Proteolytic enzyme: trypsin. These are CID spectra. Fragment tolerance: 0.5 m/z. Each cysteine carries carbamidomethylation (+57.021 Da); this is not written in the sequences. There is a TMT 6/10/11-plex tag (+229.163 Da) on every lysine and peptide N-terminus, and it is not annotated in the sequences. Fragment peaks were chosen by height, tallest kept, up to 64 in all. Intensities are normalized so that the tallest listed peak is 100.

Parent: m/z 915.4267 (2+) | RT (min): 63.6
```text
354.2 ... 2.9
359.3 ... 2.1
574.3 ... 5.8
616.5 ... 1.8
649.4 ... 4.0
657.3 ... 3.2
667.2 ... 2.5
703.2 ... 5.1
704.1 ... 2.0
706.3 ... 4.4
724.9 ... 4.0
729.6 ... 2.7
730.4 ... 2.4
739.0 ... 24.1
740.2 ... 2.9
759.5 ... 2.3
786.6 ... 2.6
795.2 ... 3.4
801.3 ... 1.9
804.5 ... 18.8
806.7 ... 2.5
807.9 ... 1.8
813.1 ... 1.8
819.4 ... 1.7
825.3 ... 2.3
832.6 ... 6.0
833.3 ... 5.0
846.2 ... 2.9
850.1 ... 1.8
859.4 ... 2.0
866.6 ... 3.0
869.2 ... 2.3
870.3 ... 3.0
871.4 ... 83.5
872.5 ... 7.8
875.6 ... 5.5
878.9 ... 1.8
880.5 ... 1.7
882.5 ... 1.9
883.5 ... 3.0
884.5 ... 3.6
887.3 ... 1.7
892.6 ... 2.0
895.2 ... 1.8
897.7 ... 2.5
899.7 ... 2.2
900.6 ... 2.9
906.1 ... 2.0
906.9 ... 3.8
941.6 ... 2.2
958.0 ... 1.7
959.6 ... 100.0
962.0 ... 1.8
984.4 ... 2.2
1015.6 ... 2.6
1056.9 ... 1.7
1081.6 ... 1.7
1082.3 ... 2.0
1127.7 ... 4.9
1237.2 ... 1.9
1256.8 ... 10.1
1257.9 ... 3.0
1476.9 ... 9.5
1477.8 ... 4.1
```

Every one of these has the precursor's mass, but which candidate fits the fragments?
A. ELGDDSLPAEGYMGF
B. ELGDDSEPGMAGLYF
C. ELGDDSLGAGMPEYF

Which one? A, ELGDDSLPAEGYMGF. Matched b and y fragment ions: 13 for A, 4 for B and 6 for C.

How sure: secure
Fragment matches:
y(3) +MGF: 354.2
y(5) +GY: 574.3
y(6) +E: 703.2
y(8) +PA: 871.4
b(1) +E: 359.3
b(5): 759.5
b(7) +SL: 959.6
b(9) +PA: 1127.7
b(10) +E: 1256.8
b(12) +GY: 1476.9
b(7)-H2O: 941.6
y(6) iso1: 704.1
y(8) iso1: 872.5
b(10) iso1: 1257.9
b(12) iso1: 1477.8